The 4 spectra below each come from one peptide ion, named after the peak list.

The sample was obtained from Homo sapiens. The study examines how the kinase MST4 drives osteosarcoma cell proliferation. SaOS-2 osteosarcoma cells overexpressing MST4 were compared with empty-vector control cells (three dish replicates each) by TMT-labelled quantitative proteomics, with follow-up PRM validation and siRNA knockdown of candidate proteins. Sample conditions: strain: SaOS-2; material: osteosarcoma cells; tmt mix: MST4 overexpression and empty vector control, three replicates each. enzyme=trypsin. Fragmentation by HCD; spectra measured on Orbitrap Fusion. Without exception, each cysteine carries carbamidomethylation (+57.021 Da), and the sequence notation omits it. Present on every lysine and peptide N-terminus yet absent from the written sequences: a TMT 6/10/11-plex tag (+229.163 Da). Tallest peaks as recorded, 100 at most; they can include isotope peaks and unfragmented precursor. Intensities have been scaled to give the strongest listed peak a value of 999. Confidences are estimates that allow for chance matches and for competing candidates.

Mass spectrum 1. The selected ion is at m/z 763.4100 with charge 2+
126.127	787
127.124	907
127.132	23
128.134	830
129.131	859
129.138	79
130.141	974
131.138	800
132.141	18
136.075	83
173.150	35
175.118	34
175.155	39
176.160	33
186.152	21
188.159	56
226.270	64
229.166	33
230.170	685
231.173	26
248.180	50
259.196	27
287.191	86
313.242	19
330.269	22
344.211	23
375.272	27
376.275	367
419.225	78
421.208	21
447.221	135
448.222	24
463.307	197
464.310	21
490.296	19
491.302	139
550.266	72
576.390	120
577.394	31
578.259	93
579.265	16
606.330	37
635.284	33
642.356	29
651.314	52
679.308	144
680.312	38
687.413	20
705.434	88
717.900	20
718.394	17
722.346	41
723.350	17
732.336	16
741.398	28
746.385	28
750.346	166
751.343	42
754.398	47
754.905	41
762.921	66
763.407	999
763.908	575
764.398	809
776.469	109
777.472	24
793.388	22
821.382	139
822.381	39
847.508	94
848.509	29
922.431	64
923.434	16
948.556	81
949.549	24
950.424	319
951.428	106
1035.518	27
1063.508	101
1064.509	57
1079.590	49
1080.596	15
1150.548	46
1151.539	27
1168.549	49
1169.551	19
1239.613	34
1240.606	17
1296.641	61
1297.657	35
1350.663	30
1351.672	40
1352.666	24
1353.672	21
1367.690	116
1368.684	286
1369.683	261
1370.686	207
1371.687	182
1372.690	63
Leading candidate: GCMTAAEISK
Match probability: 0.99
Identified fragments:
ion	m/z
reporter	126.13
reporter	127.12
reporter	127.13
reporter	128.13
reporter	129.13
reporter	129.14
reporter	130.14
reporter	131.14
reporter M+1	132.14
tag ion	230.17
tag ion M+1	231.17
a1	259.20
b1	287.19
y1	376.28
a2	419.23
b2	447.22
b2 M+1	448.22
y2	463.31
y2 M+1	464.31
a3	550.27
y3	576.39
y3 M+1	577.39
b3	578.26
b3 M+1	579.27
a4	651.31
b4	679.31
b4 M+1	680.31
y4	705.43
a5	722.35
a5 M+1	723.35
b5-18	732.34
b5	750.35
b5 M+1	751.34
prec-18^2+	754.40
prec-18^2+ M+1	754.91
prec^2+	763.41
prec^2+ M+1	763.91
y5	776.47
y5 M+1	777.47
a6	793.39
b6	821.38
b6 M+1	822.38
y6	847.51
y6 M+1	848.51
a7	922.43
a7 M+1	923.43
y7	948.56
b7	950.42
b7 M+1	951.43
a8	1035.52
b8	1063.51
b8 M+1	1064.51
y8	1079.59
y8 M+1	1080.60
b9	1150.55
y9	1239.61
y9 M+1	1240.61

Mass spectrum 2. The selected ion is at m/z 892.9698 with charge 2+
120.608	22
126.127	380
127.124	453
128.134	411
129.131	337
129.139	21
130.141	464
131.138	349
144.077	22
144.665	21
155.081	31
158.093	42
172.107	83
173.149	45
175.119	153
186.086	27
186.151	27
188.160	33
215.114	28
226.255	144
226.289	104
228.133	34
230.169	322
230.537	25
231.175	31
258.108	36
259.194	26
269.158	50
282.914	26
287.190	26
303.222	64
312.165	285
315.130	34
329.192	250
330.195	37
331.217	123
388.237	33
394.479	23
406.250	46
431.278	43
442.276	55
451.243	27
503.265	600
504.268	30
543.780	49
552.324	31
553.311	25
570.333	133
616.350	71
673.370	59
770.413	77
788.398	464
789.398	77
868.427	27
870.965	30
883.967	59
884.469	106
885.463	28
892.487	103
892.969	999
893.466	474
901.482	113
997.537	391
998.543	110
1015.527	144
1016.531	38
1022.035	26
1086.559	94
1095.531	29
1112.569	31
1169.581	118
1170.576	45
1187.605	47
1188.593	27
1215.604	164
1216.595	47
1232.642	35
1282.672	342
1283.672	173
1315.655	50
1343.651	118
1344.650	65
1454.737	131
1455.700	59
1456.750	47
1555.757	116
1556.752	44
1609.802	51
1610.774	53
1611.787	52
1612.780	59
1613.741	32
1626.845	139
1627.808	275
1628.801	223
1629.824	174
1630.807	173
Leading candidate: TGDLGDINAEQLPGR
Match probability: 0.99
Identified fragments:
ion	m/z
reporter	126.13
reporter	127.12
reporter	128.13
reporter	129.13
reporter	129.14
reporter	130.14
reporter	131.14
PG internal	155.08
y1-17	158.09
y1	175.12
NA internal	186.09
y2-17	215.11
IN internal	228.13
tag ion	230.17
tag ion M+1	231.18
EQ internal	258.11
a1	303.22
y3-17	312.17
NAE internal	315.13
y3	329.19
y3 M+1	330.20
b1	331.22
b2	388.24
y4	442.28
b3	503.27
b3 M+1	504.27
y5-17	553.31
y5	570.33
b4	616.35
b5	673.37
y7	770.41
b6	788.40
b6 M+1	789.40
prec-18^2+	883.97
prec-18^2+ M+1	884.47
prec^2+	892.97
prec^2+ M+1	893.47
b7	901.48
y9	997.54
y9 M+1	998.54
b8	1015.53
b8 M+1	1016.53
b9	1086.56
y10-17	1095.53
y10	1112.57
y11	1169.58
y11 M+1	1170.58
a10	1187.61
b10	1215.60
y12	1282.67
y12 M+1	1283.67
b11	1343.65
b11 M+1	1344.65
y14	1454.74
b12	1456.75

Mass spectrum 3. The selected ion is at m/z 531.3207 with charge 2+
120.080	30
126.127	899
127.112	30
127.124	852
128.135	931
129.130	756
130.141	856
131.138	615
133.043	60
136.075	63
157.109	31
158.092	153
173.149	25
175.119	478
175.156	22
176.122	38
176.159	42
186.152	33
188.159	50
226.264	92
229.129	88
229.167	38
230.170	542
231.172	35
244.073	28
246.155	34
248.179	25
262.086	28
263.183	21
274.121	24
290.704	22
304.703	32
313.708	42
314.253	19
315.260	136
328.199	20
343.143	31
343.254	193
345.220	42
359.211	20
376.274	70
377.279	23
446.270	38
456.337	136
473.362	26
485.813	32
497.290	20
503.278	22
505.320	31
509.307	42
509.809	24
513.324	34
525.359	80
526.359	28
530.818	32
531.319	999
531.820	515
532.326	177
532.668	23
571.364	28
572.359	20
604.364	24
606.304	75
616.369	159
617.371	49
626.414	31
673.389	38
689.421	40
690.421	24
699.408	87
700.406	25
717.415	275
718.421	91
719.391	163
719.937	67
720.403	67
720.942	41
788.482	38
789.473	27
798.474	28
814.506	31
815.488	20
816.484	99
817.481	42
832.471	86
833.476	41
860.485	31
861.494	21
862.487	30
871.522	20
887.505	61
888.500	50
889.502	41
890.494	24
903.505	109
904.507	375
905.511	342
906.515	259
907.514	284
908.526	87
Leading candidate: LLCTVAR
Match probability: 0.99
Identified fragments:
ion	m/z
reporter	126.13
reporter	127.12
reporter	128.14
reporter	129.13
reporter	130.14
reporter	131.14
imm. C(cam)	133.04
y1-18	157.11
y1-17	158.09
y1	175.12
y1 M+1	176.12
y2-17	229.13
tag ion	230.17
tag ion M+1	231.17
CT-18 internal	244.07
y2	246.16
CT internal	262.09
LC internal	274.12
a1	315.26
y3-17	328.20
b1	343.25
y3	345.22
y4	446.27
b2	456.34
prec^2+	531.32
prec^2+ M+1	531.82
prec^2+ M+2	532.33
y5	606.30
b3	616.37
b3 M+1	617.37
a4	689.42
a4 M+1	690.42
b4-18	699.41
b4-18 M+1	700.41
b4	717.42
b4 M+1	718.42
y6	719.39
b5-18	798.47
b5	816.48
b5 M+1	817.48

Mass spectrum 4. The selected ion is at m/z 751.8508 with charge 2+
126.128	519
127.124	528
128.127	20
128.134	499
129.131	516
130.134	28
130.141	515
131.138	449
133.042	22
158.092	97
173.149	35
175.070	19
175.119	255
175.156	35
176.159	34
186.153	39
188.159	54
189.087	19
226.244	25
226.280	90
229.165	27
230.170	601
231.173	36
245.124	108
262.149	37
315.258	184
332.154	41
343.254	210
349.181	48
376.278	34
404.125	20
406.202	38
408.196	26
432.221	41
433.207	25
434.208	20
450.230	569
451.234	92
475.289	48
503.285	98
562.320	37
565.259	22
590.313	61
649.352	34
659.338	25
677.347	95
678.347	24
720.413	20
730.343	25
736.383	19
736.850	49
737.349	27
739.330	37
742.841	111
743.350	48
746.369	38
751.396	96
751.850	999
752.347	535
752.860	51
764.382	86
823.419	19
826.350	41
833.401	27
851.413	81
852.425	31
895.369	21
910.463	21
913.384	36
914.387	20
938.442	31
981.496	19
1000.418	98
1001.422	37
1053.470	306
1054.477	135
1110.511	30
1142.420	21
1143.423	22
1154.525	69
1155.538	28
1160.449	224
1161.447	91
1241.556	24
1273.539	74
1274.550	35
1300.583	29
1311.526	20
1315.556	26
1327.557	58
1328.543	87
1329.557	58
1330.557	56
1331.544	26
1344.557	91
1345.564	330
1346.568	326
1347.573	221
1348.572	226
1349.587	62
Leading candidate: LCSSSSSDTSSR
Match probability: 0.99
Identified fragments:
ion	m/z
reporter	126.13
reporter	127.12
reporter	128.13
reporter	128.13
reporter	129.13
reporter	130.13
reporter	130.14
reporter	131.14
imm. C(cam)	133.04
y1-17	158.09
SS internal	175.07
y1	175.12
TS internal	189.09
tag ion	230.17
tag ion M+1	231.17
y2-17	245.12
y2	262.15
a1	315.26
y3-17	332.15
b1	343.25
y3	349.18
y4-18	432.22
y4-17	433.21
y4	450.23
y4 M+1	451.23
a2	475.29
b2	503.29
a3	562.32
y5	565.26
b3	590.31
a4	649.35
b4-18	659.34
b4	677.35
b4 M+1	678.35
a5	736.38
y7	739.33
prec-18^2+	742.84
b5-18	746.37
prec^2+	751.85
prec^2+ M+1	752.35
b5	764.38
a6	823.42
y8	826.35
b6-18	833.40
b6	851.41
y9-18	895.37
y9	913.38
y9 M+1	914.39
b7	938.44
y10	1000.42
y10 M+1	1001.42
b8	1053.47
b8 M+1	1054.48
y11-17	1143.42
b9	1154.53
b9 M+1	1155.54
y11	1160.45
y11 M+1	1161.45
b10	1241.56